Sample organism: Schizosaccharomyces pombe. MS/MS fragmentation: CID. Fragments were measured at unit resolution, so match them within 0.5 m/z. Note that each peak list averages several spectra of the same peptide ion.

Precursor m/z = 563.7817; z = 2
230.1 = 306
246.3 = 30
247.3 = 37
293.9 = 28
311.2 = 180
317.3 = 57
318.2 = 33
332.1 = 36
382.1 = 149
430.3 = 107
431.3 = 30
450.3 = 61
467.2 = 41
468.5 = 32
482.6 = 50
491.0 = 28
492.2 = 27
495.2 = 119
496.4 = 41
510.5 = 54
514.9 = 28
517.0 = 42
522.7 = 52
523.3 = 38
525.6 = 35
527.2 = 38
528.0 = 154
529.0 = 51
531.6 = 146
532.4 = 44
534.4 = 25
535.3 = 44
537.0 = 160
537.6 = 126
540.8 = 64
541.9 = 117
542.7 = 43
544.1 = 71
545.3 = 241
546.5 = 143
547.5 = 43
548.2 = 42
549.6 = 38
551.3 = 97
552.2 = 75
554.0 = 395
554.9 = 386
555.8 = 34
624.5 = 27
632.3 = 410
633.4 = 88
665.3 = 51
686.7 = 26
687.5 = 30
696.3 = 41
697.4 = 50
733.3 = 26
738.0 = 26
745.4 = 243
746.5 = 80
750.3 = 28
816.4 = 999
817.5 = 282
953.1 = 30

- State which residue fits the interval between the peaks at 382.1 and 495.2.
  Observed difference: 113.1. Matching residue: leucine or isoleucine (L/I). Residue mass: 113.1.

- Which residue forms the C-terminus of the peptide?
  Residue: arginine (R).

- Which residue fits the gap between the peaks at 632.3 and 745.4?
  The interval measures 113.1 and matches leucine or isoleucine (L/I), residue mass 113.1.

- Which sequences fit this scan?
  YM[Oxidation]ALSDLAAR
Assignment confidence: 99%

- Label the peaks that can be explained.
  311.2  b2
382.1  b3
430.3  y4
431.3  y4 13C
467.2  a4
495.2  b4
496.4  b4 13C
527.2  y5-H2O
545.3  y5
632.3  y6
633.4  y6 13C
697.4  b6
745.4  y7
746.5  y7 13C
816.4  y8
817.5  y8 13C

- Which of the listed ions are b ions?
  b2, b3, b4 and b6.